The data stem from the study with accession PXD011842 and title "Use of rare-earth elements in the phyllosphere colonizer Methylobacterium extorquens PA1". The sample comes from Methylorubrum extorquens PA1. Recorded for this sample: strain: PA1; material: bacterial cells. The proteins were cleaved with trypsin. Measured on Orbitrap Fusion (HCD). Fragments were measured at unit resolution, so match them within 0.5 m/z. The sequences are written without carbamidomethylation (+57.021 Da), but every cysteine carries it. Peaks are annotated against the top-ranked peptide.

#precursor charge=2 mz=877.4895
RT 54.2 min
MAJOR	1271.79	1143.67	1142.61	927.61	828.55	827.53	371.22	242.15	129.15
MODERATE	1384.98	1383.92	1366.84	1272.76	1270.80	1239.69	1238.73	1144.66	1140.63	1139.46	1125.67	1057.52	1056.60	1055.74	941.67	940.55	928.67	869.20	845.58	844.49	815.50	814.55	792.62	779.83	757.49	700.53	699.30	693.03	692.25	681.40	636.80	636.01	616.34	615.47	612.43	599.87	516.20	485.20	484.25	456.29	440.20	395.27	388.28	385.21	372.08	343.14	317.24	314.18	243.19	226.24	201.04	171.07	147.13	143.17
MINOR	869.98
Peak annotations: 147.13 = y1 +K, 317.24 = y3 +GI, 388.28 = y4 +A, 516.20 = y5 +Q, 615.47 = y6 +V, 827.53 = y8 +PD, 940.55 = y9 +I, 1055.74 = y10 +D, 1142.61 = y11 +S, 1270.80 = y12 +K, 636.01 = y12++, 1383.92 = y13 +L, 792.62 = y15++ +AE, 171.07 = b2 +AV, 242.15 = b3 +A, 371.22 = b4 +E, 484.25 = b5 +L, 612.43 = b6 +K, 699.30 = b7 +S, 814.55 = b8 +D, 927.61 = b9 +I, 1238.73 = b12 +PDV, 1366.84 = b13 +Q, 129.15 = y1-H2O, 681.40 = b7-H2O, 143.17 = a2, 343.14 = a4, 456.29 = a5, 372.08 = b4 iso1, 485.20 = b5 iso1, 815.50 = b8 iso1, 941.67 = y9 iso1, 1239.69 = b12 iso1
Potential peptides:
  AVAELKSDIPDVQAGIK [99%]
Chemical formula: C77H132N20O26; Calculated mass: 1752.9622 Da; Explained intensity: 56%; Bond coverage: 13 of 16; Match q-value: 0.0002